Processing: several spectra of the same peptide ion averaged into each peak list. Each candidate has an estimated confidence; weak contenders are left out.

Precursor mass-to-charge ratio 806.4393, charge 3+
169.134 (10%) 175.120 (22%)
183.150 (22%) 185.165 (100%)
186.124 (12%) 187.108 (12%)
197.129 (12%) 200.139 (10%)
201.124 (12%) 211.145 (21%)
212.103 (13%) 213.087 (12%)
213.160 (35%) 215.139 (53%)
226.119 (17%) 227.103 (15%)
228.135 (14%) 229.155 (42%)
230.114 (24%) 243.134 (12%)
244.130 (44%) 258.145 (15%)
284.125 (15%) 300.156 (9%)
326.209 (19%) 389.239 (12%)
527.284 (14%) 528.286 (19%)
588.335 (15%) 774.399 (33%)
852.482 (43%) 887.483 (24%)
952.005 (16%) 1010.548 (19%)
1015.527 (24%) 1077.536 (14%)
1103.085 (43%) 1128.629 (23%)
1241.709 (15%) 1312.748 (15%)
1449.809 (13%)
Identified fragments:
| m/z | ion |
|---|---|
| 185.165 | a2 |
| 200.139 | internal VQ-CO |
| 213.160 | b2 |
| 215.139 | internal IE-CO |
| 228.135 | internal VQ |
| 243.134 | internal IE |
| 258.145 | y2-H2O |
| 300.156 | internal LGE |
| 389.239 | y3 |
| 588.335 | y5 |
| 774.399 | y7 |
| 887.483 | y8 |
| 952.005 | y17-NH3²⁺ |
| 1103.085 | y20²⁺ |
| 1128.629 | y10 |
| 1241.709 | y11 |
| 1312.748 | y12 |
| 1449.809 | y13 |
Sequences that fit:
#1 LVN(+0.98)AVQQDVHAILQLGEAQIEK (confidence 0.90)
Mods: deamidation on N3 | Calculated monoisotopic mass: 2416.2962 Da | Matched intensity: 50% | Bond coverage: 9 of 21 | Taxon: Escherichia coli | Stretches of unproven order: L1-V2, N3-V9, L13-Q14, G16-E17, A18-Q19, I20-K22

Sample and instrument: The biological material was derived from Escherichia coli. Fragmentation type: HCD.